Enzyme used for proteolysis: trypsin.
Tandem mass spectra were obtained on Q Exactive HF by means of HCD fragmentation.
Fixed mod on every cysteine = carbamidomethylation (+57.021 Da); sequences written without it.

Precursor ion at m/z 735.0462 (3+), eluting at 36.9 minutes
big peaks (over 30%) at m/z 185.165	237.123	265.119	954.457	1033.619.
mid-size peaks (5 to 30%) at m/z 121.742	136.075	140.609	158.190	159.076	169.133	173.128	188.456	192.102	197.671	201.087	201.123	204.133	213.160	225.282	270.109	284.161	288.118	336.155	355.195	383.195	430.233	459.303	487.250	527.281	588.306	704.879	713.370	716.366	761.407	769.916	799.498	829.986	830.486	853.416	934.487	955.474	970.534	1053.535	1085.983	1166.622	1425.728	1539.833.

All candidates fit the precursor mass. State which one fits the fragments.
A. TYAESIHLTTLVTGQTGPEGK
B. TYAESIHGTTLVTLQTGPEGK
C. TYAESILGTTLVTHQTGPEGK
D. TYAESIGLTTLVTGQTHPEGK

Option C.

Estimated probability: 0.99
Marked peaks:
ion	m/z
a2	237.12
b2	265.12
internal LV-CO	185.17
y9	954.46
y10	1053.54
internal LV	213.16
y14	1425.73
b3	336.16
y2	204.13
y15^2+	769.92
internal SI	201.12
internal AE	201.09
Imm-Y	136.08
y6	588.31
y11	1166.62
internal AES	288.12
y14^2+	713.37
y8	853.42
internal AES-H2O	270.11
y4	430.23
internal SI-CO	173.13
y18^2+	934.49
y5	487.25
y7	716.37
y15-NH3^2+	761.41
internal GT	159.08